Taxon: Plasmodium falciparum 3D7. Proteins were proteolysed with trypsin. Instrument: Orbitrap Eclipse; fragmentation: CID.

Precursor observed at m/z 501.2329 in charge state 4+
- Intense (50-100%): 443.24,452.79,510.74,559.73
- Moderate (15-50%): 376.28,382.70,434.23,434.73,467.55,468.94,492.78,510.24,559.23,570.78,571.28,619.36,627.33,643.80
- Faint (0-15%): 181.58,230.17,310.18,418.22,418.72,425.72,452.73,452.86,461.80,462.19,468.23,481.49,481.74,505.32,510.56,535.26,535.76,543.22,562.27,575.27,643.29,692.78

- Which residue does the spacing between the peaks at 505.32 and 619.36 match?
  Subtraction gives 114.04, which matches the residue mass of asparagine (N) (114.04).

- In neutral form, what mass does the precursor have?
  2000.902 Da, i.e. (m/z − 1.00728) × 4.

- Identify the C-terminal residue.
  It is lysine (K).

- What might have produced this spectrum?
    [TMT6plex]-FSYHAS[Phospho]DEHNEK[TMT6plex] [0.99]

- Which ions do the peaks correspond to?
  230.17 cleaved tag
310.18 y3(2+)
376.28 y1
382.70 b4(2+)
418.22 b5(2+)
418.72 b5(2+) isotope
434.23 y5-18(2+)
434.73 y5-18(2+) isotope
443.24 y5(2+)
452.73 b6-98(2+)
505.32 y2
510.24 b7-98(2+)
535.26 y7-98(2+)
559.23 b7(2+)
570.78 y8-98(2+)
619.36 y3
627.33 b3
643.29 b9-98(2+)

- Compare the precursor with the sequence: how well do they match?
  The m/z should be 501.2332 in theory, so the error is -0.5 ppm.

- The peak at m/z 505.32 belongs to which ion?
  The ion y2 accounts for m/z 505.32: the last 2 residues (EK), charge 1+.